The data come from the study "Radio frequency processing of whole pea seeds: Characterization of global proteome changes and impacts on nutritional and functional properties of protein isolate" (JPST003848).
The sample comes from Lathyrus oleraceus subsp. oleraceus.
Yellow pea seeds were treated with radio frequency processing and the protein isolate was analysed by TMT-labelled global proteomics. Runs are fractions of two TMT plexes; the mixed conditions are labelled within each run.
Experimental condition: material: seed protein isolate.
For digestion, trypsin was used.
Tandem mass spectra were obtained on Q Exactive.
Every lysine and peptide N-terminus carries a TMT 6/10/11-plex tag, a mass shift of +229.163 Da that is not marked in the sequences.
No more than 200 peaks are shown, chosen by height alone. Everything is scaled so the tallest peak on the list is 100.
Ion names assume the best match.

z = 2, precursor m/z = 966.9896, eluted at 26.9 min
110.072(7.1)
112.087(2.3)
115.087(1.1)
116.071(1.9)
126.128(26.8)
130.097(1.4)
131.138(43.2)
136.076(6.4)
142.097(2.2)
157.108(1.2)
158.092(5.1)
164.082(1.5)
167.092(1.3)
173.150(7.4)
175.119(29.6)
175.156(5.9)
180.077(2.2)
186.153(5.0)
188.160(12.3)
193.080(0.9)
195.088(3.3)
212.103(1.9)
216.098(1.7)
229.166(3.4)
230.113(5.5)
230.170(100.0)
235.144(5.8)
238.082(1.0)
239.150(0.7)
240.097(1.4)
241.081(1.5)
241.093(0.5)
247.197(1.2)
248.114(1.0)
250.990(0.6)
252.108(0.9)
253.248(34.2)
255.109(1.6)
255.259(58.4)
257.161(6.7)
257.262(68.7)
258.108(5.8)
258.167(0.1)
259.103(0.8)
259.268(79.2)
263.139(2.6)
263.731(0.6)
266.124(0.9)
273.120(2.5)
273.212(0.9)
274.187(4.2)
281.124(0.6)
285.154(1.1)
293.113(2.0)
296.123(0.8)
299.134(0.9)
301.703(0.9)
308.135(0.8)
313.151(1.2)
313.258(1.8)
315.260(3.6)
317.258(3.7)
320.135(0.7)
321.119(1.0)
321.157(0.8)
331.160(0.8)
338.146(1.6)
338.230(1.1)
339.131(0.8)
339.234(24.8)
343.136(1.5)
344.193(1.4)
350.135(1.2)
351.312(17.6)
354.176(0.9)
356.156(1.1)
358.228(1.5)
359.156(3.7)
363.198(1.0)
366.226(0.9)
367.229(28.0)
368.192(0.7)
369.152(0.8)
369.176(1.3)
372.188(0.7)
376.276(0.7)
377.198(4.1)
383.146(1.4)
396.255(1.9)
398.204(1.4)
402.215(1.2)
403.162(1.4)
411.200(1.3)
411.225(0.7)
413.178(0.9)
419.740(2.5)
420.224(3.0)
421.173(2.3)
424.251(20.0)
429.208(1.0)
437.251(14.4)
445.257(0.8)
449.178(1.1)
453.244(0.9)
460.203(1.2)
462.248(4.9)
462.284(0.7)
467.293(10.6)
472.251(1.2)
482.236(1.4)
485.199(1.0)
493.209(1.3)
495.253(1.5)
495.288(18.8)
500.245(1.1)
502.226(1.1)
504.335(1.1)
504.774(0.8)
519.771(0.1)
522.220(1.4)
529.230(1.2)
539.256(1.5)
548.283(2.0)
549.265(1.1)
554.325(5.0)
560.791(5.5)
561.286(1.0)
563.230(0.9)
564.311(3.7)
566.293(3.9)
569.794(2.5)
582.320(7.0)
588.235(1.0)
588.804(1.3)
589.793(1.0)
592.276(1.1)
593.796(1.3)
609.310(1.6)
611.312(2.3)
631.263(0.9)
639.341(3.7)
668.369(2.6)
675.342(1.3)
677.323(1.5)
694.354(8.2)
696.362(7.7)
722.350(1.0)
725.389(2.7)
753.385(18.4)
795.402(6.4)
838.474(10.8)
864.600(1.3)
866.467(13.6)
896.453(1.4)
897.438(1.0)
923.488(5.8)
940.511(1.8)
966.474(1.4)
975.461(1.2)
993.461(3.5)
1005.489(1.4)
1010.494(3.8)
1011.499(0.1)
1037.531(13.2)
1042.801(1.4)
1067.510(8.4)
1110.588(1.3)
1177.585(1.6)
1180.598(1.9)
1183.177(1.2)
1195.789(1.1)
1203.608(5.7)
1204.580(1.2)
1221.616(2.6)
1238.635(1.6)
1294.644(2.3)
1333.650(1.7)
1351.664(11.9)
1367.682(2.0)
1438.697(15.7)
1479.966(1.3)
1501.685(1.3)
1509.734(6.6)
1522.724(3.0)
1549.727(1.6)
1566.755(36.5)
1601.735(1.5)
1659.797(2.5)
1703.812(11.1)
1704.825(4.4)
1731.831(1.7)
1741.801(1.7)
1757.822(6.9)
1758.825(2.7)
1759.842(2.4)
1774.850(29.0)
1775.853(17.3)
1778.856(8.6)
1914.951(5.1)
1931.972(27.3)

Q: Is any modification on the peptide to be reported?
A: No, nothing to report.

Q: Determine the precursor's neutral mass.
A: 1931.965 Da [(m/z − 1.00728) × 2].

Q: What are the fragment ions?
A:
175.12 → y1
274.19 → y2
437.25 → y3
566.29 → y4
694.35 → y5
795.40 → y6
896.45 → y7
1010.49 → y8
1067.51 → y9
1180.60 → y10
1294.64 → y12
1351.66 → y13
1438.70 → y14
1509.73 → y15
1566.76 → y16
367.23 → b1
424.25 → b2
495.29 → b3
582.32 → b4
639.34 → b5
696.36 → b6
753.39 → b7
866.47 → b8
923.49 → b9
462.25 → b9++
1037.53 → b10
569.79 → b11++
1367.68 → b13
1659.80 → b15
157.11 → y1-H2O
158.09 → y1-NH3
257.16 → y2-NH3
420.22 → y3-NH3
548.28 → y4-H2O
549.27 → y4-NH3
677.32 → y5-NH3
993.46 → y8-NH3
1333.65 → y13-H2O
1549.73 → y16-NH3
564.31 → b4-H2O
453.24 → b9-H2O++
560.79 → b11-H2O++
1221.62 → b12-H2O
611.31 → b12-H2O++
675.34 → b13-H2O++
339.23 → a1
396.26 → a2
467.29 → a3
554.33 → a4
668.37 → a6
725.39 → a7
838.47 → a8
212.10 → TQ-H2O internal
216.10 → NT internal
230.11 → TQ internal
235.14 → YV-CO internal
240.10 → QE-H2O internal
255.11 → GNT-H2O internal
258.11 → QE internal
259.10 → SGGG internal
263.14 → YV internal
273.12 → GNT internal
285.15 → IGN internal
293.11 → EY internal
313.15 → TTQ-H2O internal
331.16 → TTQ internal
359.16 → TQE internal
403.16 → QEY-H2O internal
421.17 → QEY internal
460.20 → TTQE internal
522.22 → TQEY internal
110.07 → imm. H
112.09 → imm. R-NH3
136.08 → imm. Y
230.17 → cleaved tag
126.13 → reporter ion
131.14 → reporter ion
1011.50 → y8 isotope

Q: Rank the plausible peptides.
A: HGASGGGIGNTTQEYVR
Conf.: 99%